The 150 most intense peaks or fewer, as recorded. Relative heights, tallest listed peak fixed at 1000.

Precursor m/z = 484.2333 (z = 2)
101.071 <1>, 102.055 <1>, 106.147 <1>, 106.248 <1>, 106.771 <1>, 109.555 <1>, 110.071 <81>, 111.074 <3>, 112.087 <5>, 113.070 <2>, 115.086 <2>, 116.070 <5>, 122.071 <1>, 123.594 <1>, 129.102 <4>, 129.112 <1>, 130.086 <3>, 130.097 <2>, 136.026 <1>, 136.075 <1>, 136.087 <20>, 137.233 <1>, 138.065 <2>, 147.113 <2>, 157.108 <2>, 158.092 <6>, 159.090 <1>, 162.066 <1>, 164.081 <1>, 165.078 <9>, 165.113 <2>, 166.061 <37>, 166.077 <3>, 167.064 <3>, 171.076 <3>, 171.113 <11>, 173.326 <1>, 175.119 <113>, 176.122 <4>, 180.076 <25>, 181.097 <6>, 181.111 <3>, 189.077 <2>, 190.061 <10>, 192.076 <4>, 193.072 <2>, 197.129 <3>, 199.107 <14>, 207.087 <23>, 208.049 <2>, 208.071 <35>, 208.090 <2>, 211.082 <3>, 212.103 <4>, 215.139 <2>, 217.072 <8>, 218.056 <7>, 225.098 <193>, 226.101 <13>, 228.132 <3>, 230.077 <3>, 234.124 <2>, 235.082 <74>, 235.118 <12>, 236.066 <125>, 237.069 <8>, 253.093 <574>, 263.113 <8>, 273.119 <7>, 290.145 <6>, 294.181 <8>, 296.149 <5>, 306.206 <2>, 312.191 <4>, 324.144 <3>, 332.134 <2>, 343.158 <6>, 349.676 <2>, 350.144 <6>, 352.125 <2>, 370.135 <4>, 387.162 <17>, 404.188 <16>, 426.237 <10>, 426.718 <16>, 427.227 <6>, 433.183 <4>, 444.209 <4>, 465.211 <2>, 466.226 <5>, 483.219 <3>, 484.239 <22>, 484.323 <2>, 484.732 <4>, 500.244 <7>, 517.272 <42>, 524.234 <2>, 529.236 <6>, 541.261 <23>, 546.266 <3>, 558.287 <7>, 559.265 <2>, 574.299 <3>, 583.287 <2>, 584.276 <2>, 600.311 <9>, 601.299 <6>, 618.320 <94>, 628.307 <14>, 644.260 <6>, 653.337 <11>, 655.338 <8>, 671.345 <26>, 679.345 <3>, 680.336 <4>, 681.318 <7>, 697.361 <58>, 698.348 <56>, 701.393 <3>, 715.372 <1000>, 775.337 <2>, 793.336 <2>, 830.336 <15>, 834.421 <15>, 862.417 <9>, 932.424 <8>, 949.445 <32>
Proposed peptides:
* DHPTLNDR - 0.99
Modifications: none
Elemental formula: C39H62N14O15
Precursor mass error: +0.1 ppm
Share of listed intensity explained: 80%
Bonds covered: 7 of 7
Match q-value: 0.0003
Explained peaks:
* 110.071 = imm(H)
* 111.074 = imm(H) iso1
* 112.087 = imm(R-NH3)
* 129.112 = imm(R)
* 157.108 = y1-H2O
* 158.092 = y1-NH3
* 171.113 = PT-CO internal
* 175.119 = y1
* 176.122 = y1 iso1
* 181.097 = PT-H2O internal
* 197.129 = TL-H2O internal
* 199.107 = PT internal
* 215.139 = TL internal
* 225.098 = a2
* 226.101 = a2 iso1
* 228.132 = LN internal
* 230.077 = ND internal
* 235.082 = b2-H2O
* 235.118 = HP internal
* 253.093 = b2
* 273.119 = y2-NH3
* 290.145 = y2
* 294.181 = PTL-H2O internal
* 312.191 = PTL internal
* 332.134 = b3-H2O
* 343.158 = LND internal
* 349.676 = y6-NH3²⁺
* 350.144 = b3
* 387.162 = y3-NH3
* 404.188 = y3
* 426.237 = PTLN internal
* 426.718 = y7²⁺
* 433.183 = b4-H2O
* 444.209 = TLND internal
* 500.244 = y4-NH3
* 517.272 = y4
* 541.261 = PTLND internal
* 546.266 = b5-H2O
* 600.311 = y5-H2O
* 618.320 = y5
* 697.361 = y6-H2O
* 698.348 = y6-NH3
* 715.372 = y6
* 775.337 = b7-H2O
* 834.421 = y7-H2O

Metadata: The enzyme used for digestion was trypsin. Acquisition instrument: Orbitrap Fusion Lumos.